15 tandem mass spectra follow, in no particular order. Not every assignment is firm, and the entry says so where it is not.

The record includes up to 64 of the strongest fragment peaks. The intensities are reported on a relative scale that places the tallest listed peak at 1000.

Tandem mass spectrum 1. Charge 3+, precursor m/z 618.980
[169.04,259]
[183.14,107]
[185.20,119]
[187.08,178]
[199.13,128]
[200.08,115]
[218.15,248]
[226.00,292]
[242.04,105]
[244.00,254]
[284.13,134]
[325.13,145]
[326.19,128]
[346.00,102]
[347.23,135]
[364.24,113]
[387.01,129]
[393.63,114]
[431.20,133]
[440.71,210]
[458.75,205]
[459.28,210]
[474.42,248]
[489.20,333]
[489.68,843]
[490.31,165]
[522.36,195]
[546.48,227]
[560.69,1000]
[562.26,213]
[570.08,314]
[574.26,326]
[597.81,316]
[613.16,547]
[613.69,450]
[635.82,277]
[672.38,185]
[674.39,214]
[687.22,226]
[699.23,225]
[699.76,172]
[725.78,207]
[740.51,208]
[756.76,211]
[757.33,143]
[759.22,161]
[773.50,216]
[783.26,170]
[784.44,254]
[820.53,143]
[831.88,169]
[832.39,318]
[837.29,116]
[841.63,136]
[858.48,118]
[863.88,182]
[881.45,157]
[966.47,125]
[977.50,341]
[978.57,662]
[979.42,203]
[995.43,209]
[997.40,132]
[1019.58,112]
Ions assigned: y2 218.15 | b2-H2O 226.00 | b2 244.00 | b3-H2O 325.13 | y3 346.00 | y4 459.28 | y5 574.26 | precursor-H2O³⁺ 613.16 | y12²⁺ 699.76 | y13²⁺ 756.76 | y7 858.48 | y15²⁺ 863.88 | b9 997.40
Proposed peptide: KDVDGAYM(+15.99)TK(+57.02)VDLQAK
Estimated confidence: fair

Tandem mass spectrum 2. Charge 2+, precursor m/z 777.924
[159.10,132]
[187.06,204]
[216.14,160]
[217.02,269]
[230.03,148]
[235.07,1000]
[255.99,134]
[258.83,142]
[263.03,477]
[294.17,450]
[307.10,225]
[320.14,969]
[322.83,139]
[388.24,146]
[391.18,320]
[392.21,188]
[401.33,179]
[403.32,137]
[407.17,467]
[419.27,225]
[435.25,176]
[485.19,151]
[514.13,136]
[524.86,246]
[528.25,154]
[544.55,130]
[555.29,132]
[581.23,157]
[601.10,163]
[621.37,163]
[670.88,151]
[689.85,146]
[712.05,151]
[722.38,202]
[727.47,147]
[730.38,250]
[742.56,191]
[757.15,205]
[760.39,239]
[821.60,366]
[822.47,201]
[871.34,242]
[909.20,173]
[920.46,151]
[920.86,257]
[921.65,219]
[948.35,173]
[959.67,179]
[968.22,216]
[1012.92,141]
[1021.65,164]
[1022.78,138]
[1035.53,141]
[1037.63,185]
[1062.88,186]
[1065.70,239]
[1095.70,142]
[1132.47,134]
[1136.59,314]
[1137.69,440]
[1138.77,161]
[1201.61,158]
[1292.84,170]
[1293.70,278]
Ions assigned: a2 235.07 | b2 263.03 | y2 294.17 | b3 320.14 | a4 391.18 | y3 407.17 | b4 419.27 | y5 621.37 | y6 722.38 | y7 821.60 | y7 M+1 822.47 | y8 920.46 | y9 1021.65 | b10 1035.53 | y10 1136.59 | y12 1292.84
Proposed peptide: N(+0.98)FGVDTVVTTLIFK
Estimated confidence: firm
Explained intensity: 40%
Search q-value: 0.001
Residues the ladder does not order: N1-F2, F13-K14

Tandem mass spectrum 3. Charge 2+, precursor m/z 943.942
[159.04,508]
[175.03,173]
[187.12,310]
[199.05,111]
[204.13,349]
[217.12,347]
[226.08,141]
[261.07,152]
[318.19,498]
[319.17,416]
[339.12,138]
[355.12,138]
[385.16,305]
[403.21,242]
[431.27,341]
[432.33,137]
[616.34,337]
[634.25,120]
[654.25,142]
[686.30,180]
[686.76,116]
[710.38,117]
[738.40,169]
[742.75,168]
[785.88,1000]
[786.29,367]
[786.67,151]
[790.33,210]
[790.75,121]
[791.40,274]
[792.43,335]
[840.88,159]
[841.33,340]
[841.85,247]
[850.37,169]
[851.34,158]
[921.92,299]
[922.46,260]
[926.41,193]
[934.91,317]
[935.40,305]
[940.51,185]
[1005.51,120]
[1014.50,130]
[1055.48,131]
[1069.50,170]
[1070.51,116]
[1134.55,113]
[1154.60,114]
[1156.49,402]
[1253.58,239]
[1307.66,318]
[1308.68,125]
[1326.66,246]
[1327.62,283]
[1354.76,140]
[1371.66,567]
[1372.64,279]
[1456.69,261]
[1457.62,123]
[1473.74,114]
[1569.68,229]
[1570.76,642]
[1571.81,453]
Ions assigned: y2-NH3 187.12 | y2 204.13 | y3 261.07 | y4 318.19 | y5 431.27 | y5 M+1 432.33 | y16²⁺ 785.88 | y17-H2O²⁺ 840.88 | y17²⁺ 850.37 | precursor-H2O²⁺ 934.91 | y11 1055.48 | y12 1156.49 | y14 1326.66 | b13 1327.62 | b14 or y15-NH3 1456.69 | y15 1473.74 | b15 1569.68 | y16 1570.76 | y16 M+1 1571.81
Proposed peptide: TSQPFGLTSGEEAELGGGK plus a sodium ion in place of a proton (+21.982 Da), site not determined
Estimated confidence: good

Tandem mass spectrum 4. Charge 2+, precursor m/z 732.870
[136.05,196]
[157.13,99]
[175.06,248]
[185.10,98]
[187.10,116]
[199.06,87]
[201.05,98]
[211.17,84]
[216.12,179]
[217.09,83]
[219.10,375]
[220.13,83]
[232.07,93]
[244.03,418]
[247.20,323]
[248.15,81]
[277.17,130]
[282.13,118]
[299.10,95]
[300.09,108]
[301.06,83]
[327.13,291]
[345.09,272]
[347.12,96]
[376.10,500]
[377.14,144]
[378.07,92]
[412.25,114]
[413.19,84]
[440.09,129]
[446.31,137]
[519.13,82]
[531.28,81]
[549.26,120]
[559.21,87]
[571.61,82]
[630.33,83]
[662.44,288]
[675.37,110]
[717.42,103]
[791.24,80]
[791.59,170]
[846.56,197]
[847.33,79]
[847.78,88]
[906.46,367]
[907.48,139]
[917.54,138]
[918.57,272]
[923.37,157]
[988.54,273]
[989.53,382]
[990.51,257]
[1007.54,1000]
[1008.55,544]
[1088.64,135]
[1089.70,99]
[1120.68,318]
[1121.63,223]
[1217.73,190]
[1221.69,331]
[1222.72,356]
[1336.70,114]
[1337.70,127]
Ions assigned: y1-H2O 157.13 | y1 175.06 | a2 216.12 | b2 244.03 | b3-H2O 327.13 | b3 345.09 | a5 or y4-H2O 531.28 | y4 549.26 | b5 559.21 | y5 662.44 | y6 791.59 | y7 906.46 | y7 M+1 907.48 | y8 1007.54 | y8 M+1 1008.55 | y9 1120.68 | y9 M+1 1121.63 | y10 1221.69 | y11 1336.70
Proposed peptide: (+57.02)-ADTLTDEINFLR
Estimated confidence: fair
Alternative assignments: AD(+57.02)TLTDEINFLR (speculative)

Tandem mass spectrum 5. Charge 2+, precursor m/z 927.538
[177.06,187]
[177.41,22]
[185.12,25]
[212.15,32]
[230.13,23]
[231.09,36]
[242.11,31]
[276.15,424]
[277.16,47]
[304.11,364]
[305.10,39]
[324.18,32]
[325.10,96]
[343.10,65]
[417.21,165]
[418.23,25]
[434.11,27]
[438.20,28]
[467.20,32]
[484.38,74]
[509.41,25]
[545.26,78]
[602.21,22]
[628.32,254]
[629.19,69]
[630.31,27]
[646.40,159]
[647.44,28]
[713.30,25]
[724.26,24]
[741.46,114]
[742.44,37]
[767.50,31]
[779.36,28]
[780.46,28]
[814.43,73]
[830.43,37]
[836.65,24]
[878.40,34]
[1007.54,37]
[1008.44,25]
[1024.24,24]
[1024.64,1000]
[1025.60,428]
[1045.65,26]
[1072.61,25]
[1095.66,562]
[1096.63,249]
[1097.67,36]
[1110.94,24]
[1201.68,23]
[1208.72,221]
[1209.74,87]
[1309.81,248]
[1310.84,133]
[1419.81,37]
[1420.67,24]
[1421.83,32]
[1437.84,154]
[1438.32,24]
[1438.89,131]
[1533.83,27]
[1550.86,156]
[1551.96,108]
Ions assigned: a1 177.06 | a2 276.15 | b2 304.11 | b3 417.21 | b3 M+1 418.23 | y4 484.38 | b4 545.26 | b5-H2O 628.32 | b5-H2O M+1 629.19 | b5 646.40 | b5 M+1 647.44 | b6-H2O 741.46 | y7 814.43 | b7 830.43 | y9-NH3 1007.54 | y9-NH3 M+1 1008.44 | y9 1024.64 | y9 M+1 1025.60 | y10 1095.66 | y10 M+1 1096.63 | b10 1097.67 | y11 1208.72 | y11 M+1 1209.74 | y12 1309.81 | y12 M+1 1310.84 | y13-H2O 1419.81 | y13-H2O M+1 1420.67 | y13 1437.84 | y14-NH3 1533.83 | y14 1550.86 | y14 M+1 1551.96
Proposed peptide: (+57.02)-FVIQTLAPLGC(+57.02)LPIVR
Estimated confidence: fair

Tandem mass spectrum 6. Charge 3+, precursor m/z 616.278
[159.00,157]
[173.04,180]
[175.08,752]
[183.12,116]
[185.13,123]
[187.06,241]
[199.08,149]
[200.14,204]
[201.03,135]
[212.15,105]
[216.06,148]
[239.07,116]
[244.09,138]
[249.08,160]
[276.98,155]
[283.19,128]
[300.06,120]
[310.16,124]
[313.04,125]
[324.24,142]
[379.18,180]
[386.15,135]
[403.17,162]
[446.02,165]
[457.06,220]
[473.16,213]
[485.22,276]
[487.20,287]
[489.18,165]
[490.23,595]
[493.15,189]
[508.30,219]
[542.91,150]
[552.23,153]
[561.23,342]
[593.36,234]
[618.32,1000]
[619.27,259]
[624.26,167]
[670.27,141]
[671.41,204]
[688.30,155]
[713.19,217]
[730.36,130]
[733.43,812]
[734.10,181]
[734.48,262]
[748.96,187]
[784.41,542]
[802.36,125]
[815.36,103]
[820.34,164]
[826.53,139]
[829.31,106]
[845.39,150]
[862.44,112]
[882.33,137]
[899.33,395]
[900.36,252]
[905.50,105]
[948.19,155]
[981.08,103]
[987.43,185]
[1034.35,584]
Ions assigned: y1 175.08 | a2 249.08 | y3-NH3 386.15 | y3 403.17 | y4-NH3 473.16 | b4 485.22 | y4 490.23 | y5 561.23 | y6 618.32 | y6 M+1 619.27 | y12²⁺ 624.26 | b13-H2O²⁺ 670.27 | y7 733.43 | b7 784.41 | b8 899.33 | b8 M+1 900.36
Proposed peptide: FEAHDLADSQDGASIDR
Estimated confidence: firm
Explained intensity: 43%
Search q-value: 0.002
Peptide ends: one end was not made by the enzyme
Residues the ladder does not order: F1-H4, L6-A7, S9-Q10, I15-D16

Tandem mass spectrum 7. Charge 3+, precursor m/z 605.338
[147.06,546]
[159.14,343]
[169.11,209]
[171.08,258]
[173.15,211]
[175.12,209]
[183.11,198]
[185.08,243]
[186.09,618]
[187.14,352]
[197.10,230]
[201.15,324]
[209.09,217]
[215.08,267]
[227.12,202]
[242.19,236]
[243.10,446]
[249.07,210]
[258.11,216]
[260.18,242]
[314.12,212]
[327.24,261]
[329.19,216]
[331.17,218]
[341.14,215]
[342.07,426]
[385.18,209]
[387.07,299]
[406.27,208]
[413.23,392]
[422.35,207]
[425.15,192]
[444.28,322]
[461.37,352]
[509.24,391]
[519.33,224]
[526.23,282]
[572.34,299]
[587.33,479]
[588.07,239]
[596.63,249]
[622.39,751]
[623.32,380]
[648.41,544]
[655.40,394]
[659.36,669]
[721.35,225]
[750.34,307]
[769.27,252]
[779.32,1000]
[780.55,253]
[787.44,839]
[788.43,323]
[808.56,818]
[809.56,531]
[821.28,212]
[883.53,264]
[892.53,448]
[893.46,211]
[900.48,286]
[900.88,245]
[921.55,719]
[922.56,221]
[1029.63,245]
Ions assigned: y1 147.06 | a2 215.08 | b2 243.10 | b4²⁺ 260.18 | b3 406.27 | y3 422.35 | y8²⁺ 461.37 | b4 519.33 | b10²⁺ 596.63 | y5 622.39 | y5 M+1 623.32 | y6 721.35 | b6 779.32 | y7 808.56 | y7 M+1 809.56 | b7 892.53 | b7 M+1 893.46 | y8 921.55 | y8 M+1 922.56
Proposed peptide: NKYLEMLLSVAEKFK with an M+1 precursor
Estimated confidence: firm
Explained intensity: 37%
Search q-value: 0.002
Protein match: Protein disulfide-isomerase 2-3 (PDIL2-3, O48773)
Protein's organism: Arabidopsis thaliana
Residues the ladder does not order: N1-K2, E5-M6, A11-E12, K13-F14

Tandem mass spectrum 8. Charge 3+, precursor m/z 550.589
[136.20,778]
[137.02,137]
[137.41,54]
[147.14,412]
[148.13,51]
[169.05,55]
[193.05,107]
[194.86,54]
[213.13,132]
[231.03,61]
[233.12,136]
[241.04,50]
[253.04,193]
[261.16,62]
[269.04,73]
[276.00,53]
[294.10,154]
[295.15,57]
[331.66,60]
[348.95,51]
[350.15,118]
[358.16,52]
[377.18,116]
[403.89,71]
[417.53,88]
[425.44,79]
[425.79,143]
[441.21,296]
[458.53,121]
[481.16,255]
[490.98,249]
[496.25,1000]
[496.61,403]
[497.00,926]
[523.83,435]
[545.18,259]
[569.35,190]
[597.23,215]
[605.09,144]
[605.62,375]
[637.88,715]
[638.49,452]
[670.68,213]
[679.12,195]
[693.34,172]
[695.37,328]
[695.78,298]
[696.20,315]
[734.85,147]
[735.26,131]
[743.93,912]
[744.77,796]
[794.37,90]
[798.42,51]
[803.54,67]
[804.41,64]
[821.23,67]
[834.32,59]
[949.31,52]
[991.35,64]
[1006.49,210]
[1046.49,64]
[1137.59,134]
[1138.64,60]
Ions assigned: imm Y 136.20 | y1 147.14 | a2 233.12 | b2 261.16 | y2 294.10 | b3-H2O 358.16 | y9³⁺ 425.79 | y3 441.21 | y11³⁺ 496.61 | y8²⁺ 569.35 | b9²⁺ 605.62 | y9²⁺ 637.88 | b10²⁺ 679.12 | y5 693.34 | y10²⁺ 695.37 | y11-H2O²⁺ 734.85 | y11²⁺ 743.93 | y6 821.23 | y7 1006.49 | y8 1137.59 | y8 M+1 1138.64
Proposed peptide: YPDHMK(+57.02)QHDFFK
Estimated confidence: fair

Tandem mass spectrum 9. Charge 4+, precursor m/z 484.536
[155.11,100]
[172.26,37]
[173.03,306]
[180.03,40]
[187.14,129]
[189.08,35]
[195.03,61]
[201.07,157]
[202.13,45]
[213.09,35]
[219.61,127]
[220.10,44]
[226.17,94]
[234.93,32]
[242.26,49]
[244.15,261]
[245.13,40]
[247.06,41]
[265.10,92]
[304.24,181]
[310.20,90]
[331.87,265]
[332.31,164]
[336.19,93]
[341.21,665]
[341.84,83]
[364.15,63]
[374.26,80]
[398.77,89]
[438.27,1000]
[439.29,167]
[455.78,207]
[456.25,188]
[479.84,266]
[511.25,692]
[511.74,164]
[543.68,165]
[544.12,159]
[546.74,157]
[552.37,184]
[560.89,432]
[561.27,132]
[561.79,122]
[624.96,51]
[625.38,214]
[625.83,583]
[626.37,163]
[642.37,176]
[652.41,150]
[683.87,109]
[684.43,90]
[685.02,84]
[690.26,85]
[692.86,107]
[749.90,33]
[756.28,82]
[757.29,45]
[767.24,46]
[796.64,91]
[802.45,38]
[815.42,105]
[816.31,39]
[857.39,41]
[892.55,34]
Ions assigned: b2-NH3 213.09 | y4²⁺ 219.61 | y2-H2O 226.17 | y2 244.15 | y3 341.21 | b7²⁺ 398.77 | y4 438.27 | y4 M+1 439.29 | b9²⁺ 511.25 | b10²⁺ 560.89 | b11²⁺ 642.37 | y6 652.41 | b12²⁺ 692.86 | b7 796.64 | y7 815.42 | y7 M+1 816.31
Proposed peptide: TKGRPK(+57.02)APQVYTIPPPK
Estimated confidence: speculative
Alternative assignments: TK(+57.02)GRPKAPQVYTIPPPK (speculative); (+57.02)-TKGRPKAPQVYTIPPPK (speculative)

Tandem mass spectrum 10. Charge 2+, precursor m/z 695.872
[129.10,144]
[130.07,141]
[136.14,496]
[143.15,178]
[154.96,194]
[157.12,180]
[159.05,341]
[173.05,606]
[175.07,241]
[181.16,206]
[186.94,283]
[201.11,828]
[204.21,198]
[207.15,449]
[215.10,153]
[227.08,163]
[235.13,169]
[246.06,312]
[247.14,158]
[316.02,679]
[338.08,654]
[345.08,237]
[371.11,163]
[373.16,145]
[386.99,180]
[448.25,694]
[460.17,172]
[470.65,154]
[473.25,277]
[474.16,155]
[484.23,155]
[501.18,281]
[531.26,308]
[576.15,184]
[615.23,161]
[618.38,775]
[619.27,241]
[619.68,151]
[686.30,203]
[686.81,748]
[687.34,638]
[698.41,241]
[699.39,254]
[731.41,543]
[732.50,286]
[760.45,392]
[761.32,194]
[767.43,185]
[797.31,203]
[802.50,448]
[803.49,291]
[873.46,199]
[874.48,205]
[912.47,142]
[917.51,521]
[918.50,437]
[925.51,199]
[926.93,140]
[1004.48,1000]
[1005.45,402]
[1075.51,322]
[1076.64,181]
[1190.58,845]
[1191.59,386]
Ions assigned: y1-H2O 157.12 | a2 173.05 | y1 175.07 | b2 201.11 | y2 246.06 | b4 448.25 | y4 460.17 | b5-H2O 501.18 | y5 531.26 | precursor-H2O²⁺ 686.81 | y9-H2O 925.51 | y11 1190.58 | y11 M+1 1191.59
Proposed peptide: TVSC(+57.02)ADIIALTAR
Estimated confidence: fair
Alternative assignments: KGGQFAAINLESR (speculative)

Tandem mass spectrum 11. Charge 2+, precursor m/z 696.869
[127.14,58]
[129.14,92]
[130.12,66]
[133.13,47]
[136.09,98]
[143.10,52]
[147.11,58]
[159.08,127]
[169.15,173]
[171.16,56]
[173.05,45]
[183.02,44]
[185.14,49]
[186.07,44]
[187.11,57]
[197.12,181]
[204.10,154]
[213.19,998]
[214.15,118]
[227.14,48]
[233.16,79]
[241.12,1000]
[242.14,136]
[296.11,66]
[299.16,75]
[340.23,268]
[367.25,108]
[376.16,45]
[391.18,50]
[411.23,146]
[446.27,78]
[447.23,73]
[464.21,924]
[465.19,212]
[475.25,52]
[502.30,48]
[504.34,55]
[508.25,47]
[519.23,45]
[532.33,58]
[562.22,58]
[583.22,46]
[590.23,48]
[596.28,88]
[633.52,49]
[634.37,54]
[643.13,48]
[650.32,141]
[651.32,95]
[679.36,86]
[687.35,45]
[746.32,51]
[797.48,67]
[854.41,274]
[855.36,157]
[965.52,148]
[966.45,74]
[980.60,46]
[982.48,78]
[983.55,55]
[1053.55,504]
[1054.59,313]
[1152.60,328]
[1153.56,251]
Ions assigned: y1-H2O 129.14 | imm Y 136.09 | y1 147.11 | imm W 159.08 | y2-NH3 187.11 | y2 204.10 | a2 213.19 | b2 241.12 | b3 340.23 | y3 367.25 | b4 411.23 | y4-H2O 446.27 | y4 464.21 | y4 M+1 465.19 | b6 596.28 | y11²⁺ 633.52 | y5 650.32 | y6 797.48 | y7 854.41 | y7 M+1 855.36 | y8-NH3 965.52 | y8-NH3 M+1 966.45 | y8 982.48 | y8 M+1 983.55 | y9 1053.55 | y9 M+1 1054.59 | y10 1152.60 | y10 M+1 1153.56
Proposed peptide: (+26.02)-TLVAQGFWPYGK
Estimated confidence: good
Explained intensity: 74%
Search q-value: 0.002
Residues the ladder does not order: none

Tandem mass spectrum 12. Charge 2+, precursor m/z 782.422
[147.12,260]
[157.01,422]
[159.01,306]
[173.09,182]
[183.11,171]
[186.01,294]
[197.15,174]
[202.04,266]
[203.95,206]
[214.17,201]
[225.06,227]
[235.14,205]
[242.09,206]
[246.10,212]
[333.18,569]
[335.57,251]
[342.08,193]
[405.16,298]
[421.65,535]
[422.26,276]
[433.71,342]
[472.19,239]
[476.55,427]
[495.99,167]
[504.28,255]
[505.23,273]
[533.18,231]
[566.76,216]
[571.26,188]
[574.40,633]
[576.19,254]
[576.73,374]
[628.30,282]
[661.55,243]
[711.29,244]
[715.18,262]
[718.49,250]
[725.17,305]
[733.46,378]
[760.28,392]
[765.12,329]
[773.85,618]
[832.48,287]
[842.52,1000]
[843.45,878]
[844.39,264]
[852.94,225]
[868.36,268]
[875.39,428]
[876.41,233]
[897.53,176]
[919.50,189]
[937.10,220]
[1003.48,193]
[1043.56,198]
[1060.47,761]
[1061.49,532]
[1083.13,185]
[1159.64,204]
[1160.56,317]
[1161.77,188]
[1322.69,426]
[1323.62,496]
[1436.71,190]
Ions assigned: y1 147.12 | a2 214.17 | b2-NH3 225.06 | b2 242.09 | y2 246.10 | y3 333.18 | b3 405.16 | b4 504.28 | y12-H2O²⁺ 571.26 | y6 574.40 | y14²⁺ 718.49 | precursor-H2O²⁺ 773.85 | y9 875.39 | y9 M+1 876.41 | y10 1003.48 | y11 1060.47 | y11 M+1 1061.49 | y12 1159.64 | b11 1160.56 | y13 1322.69
Proposed peptide: KIYVGQGEN(+0.98)GIASVK
Estimated confidence: good
Explained intensity: 35%
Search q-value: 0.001
Residues the ladder does not order: G7-N9, G10-I11

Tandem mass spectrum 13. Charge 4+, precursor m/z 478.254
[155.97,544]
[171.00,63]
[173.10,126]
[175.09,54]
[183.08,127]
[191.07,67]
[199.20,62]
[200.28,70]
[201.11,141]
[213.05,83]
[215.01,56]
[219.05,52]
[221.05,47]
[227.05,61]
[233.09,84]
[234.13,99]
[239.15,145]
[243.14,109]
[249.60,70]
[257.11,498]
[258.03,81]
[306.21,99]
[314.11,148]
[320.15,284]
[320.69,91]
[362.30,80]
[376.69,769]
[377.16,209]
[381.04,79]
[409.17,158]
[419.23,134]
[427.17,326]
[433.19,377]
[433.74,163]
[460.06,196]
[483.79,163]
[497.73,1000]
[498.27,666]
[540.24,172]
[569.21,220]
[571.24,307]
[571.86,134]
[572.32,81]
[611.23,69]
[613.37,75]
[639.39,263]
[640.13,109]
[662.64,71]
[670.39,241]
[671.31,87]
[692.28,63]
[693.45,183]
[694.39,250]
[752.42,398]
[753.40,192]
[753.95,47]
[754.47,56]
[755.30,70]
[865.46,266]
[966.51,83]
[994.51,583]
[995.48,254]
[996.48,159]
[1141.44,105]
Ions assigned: y1 155.97 | y2-H2O 239.15 | y5²⁺ 249.60 | y2 257.11 | b5²⁺ 320.15 | b6²⁺ 376.69 | b3 409.17 | y4 427.17 | b7²⁺ 433.19 | b8²⁺ 497.73 | y5 498.27 | b4 540.24 | y6 569.21 | b9²⁺ 571.24 | b5 639.39 | y7 670.39 | b6 752.42 | b6 M+1 753.40 | b7 865.46 | b8 994.51 | b8 M+1 995.48 | b9 1141.44
Proposed peptide: RDHMVLLEFVTAAGITH
Estimated confidence: firm
Explained intensity: 65%
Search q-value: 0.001
Protein match: Green fluorescent protein (GFP, P42212)
Protein's organism: Aequorea victoria
Peptide ends: one end was not made by the enzyme
Residues the ladder does not order: R1-H3, G14-I15

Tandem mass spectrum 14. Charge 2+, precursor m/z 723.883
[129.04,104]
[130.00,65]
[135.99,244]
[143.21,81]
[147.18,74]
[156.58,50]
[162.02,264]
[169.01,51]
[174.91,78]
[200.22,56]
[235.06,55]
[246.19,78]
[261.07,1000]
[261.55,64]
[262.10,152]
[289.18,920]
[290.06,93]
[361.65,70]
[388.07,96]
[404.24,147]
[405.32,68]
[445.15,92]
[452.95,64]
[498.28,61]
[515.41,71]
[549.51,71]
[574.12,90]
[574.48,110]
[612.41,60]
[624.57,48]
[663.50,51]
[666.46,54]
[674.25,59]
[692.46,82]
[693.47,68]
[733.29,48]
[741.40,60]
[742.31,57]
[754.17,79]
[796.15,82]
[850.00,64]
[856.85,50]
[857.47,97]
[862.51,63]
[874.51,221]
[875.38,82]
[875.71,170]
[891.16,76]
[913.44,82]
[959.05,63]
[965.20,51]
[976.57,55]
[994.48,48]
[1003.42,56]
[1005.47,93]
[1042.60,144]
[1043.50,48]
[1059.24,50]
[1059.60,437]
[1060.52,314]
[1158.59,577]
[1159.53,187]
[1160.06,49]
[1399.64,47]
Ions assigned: y1-H2O 129.04 | imm Y 135.99 | y1 147.18 | y2 246.19 | a2 261.07 | b2 289.18 | b3 388.07 | y4 404.24 | b4 445.15 | y6 574.48 | b6-H2O 612.41 | b7-NH3 741.40 | y9-NH3 857.47 | y9 874.51 | y9 M+1 875.38 | b9-NH3 913.44 | y11-NH3 1042.60 | y11 1059.60 | y11 M+1 1060.52 | y12 1158.59 | y12 M+1 1159.53
Proposed peptide: (+26.02)-VYVGQGQDGISAVK
Estimated confidence: fair

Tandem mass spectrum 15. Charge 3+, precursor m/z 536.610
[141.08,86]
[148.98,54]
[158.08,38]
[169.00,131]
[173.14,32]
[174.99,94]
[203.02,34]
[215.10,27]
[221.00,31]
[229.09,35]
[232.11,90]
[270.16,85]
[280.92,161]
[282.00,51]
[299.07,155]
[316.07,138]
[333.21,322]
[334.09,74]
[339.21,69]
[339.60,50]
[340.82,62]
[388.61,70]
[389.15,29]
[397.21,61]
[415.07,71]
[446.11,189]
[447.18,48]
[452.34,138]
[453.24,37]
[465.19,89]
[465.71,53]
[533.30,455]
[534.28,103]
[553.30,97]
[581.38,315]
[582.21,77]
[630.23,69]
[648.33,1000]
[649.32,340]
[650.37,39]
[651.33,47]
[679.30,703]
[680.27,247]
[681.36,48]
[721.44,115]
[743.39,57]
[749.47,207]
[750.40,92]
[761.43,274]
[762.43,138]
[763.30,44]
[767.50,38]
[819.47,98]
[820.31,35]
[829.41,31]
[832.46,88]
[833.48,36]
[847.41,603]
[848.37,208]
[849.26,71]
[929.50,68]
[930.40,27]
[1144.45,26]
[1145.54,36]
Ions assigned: y1-NH3 158.08 | y1 174.99 | y2-NH3 215.10 | y2 232.11 | b2 270.16 | y3-NH3 316.07 | y3 333.21 | b3-H3PO4 339.21 | b6-H3PO4²⁺ 339.60 | b4-H3PO4 452.34 | b4-H3PO4 M+1 453.24 | y9²⁺ 465.19 | y5 533.30 | y5 M+1 534.28 | b5-H3PO4 581.38 | b5-H3PO4 M+1 582.21 | y6 648.33 | y6 M+1 649.32 | a5 651.33 | b5 679.30 | b5 M+1 680.27 | y7-H2O 743.39 | b7-H3PO4 749.47 | b7-H3PO4 M+1 750.40 | y7 761.43 | y7 M+1 762.43 | b7-H2O 829.41 | y8 832.46 | y8 M+1 833.48 | b7 847.41 | b7 M+1 848.37 | y9 929.50 | y9 M+1 930.40 | b10-NH3 1145.54
Proposed peptide: RLS(+79.97)LEPAIDSITGR
Estimated confidence: good
Explained intensity: 75%
Residues the ladder does not order: R1-L2, S3-E5, S10-I11

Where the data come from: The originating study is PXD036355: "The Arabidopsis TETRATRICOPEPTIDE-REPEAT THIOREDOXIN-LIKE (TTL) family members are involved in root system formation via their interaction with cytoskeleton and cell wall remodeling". The sample material stems from Arabidopsis thaliana. The study examines how TTL3 and related TTL family members in Arabidopsis control lateral root formation, brassinosteroid response and cell wall properties. For proteomics, TTL3-GFP complexes were immunoprecipitated from seedlings and compared with free GFP controls to identify interacting proteins. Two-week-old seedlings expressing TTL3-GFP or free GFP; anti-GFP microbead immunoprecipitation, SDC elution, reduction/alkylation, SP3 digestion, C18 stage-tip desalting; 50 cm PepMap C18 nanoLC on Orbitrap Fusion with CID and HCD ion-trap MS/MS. The sample was digested using trypsin. Which instrument? Orbitrap Fusion. Fragment m/z values are accurate only to about 0.5.